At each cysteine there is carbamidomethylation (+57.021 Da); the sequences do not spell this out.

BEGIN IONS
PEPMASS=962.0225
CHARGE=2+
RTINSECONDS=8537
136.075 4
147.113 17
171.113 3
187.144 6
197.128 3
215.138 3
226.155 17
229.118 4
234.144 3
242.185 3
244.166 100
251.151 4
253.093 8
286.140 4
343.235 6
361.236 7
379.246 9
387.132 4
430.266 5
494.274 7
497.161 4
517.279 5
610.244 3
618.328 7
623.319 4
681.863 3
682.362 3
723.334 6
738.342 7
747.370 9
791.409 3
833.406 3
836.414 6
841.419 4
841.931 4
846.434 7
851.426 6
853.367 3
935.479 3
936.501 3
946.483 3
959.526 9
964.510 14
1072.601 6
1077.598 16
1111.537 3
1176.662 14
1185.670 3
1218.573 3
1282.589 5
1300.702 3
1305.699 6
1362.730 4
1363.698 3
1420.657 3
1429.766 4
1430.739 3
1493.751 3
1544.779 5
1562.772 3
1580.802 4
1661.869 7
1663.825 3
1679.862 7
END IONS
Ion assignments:
147.113	y1
197.128	int VP
226.155	y2-H2O
229.118	int DL
242.185	b2
244.166	y2
251.151	int LH
253.093	int HD
286.140	int VEG
343.235	y3
361.236	b3-H2O
379.246	b3
430.266	y4
494.274	b4
497.161	int HDED
618.328	y6
623.319	b5
681.863	b12 2+
682.362	b12 2+ 13C
738.342	b6
747.370	y7
833.406	b7-H2O
841.419	y15 2+
846.434	y8
851.426	b7
946.483	b8-H2O
959.526	y9
964.510	b8
1072.601	y10
1077.598	b9
1176.662	b10
1185.670	y11
1300.702	y12
1305.699	b11
1362.730	b12
1429.766	y13
1493.751	b13
1544.779	y14
1562.772	b14-H2O
1580.802	b14
1661.869	b15-H2O
1663.825	y15-H2O
1679.862	b15
Top candidate: KLHDEDLLLVEGMSVPK [0.99]
Modified residues: none; Precursor mass error: +6.3 ppm; Explained intensity: 83%; Organism: Homo sapiens; Observed mass: 1922.030 Da; Order not shown by the fragments: K1-L2

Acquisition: Taxon: Homo sapiens. The sample: material: cell line; strain: OVCAR5. Protease used: trypsin. The spectra were recorded with HCD fragmentation.